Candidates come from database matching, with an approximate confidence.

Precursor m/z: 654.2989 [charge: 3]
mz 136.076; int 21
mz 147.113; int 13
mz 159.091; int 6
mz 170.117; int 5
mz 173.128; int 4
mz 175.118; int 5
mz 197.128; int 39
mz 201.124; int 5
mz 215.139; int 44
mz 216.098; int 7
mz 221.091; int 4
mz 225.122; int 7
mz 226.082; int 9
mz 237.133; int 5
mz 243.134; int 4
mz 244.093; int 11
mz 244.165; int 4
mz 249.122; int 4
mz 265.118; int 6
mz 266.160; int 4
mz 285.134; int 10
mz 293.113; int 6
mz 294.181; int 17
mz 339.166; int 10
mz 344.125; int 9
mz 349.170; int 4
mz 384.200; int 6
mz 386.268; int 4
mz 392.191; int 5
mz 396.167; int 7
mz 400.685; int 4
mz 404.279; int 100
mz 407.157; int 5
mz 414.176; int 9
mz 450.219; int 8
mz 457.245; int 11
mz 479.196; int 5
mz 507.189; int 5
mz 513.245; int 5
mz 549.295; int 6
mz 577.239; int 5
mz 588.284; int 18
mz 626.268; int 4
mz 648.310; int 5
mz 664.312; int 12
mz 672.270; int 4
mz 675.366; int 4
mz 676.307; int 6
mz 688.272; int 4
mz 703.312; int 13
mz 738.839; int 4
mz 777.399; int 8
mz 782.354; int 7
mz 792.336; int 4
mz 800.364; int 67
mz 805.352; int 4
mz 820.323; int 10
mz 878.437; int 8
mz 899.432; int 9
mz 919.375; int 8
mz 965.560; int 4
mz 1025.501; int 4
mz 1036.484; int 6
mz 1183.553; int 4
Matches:
* EINEYEFHVPN[+0.9840]MYFK (secure, 99%)
Modified residues: deamidation on N11 | Formula: C92H125N19O27S | Calculated mass: 1959.8713 Da | Intensity explained: 46% | Source protein: Larval serum protein 1 alpha chain (Lsp1alpha, P11995) | Position in protein: 762-776 | Protein's organism: Drosophila melanogaster | Precursor neutral mass: 1959.875 Da | Stretches of unproven order: E1-I2, N3-E6
Fragment assignments:
136.076 → imm(Y)
147.113 → y1
215.139 → a2
225.122 → b2-H2O
243.134 → b2
294.181 → y2
339.166 → b3-H2O
344.125 → PN[+0.9840]M internal
384.200 → FHV internal
396.167 → EFH-H2O internal
400.685 → y6 2+
407.157 → NEY internal
414.176 → EFH internal
450.219 → y7 2+
457.245 → y3
507.189 → PN[+0.9840]MY internal
513.245 → EFHV internal
577.239 → YEFH internal
588.284 → y4
703.312 → y5
800.364 → y6
899.432 → y7
1036.484 → y8
1183.553 → y9

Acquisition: Source organism: Drosophila melanogaster. Experimental condition: material: larval hemolymph; genotype: fat body Mgat2-V5-TurboID (Golgi-targeted); treatment: wing disc ablation. The digesting enzyme was trypsin. Fragment spectra were generated by HCD and measured on Q Exactive.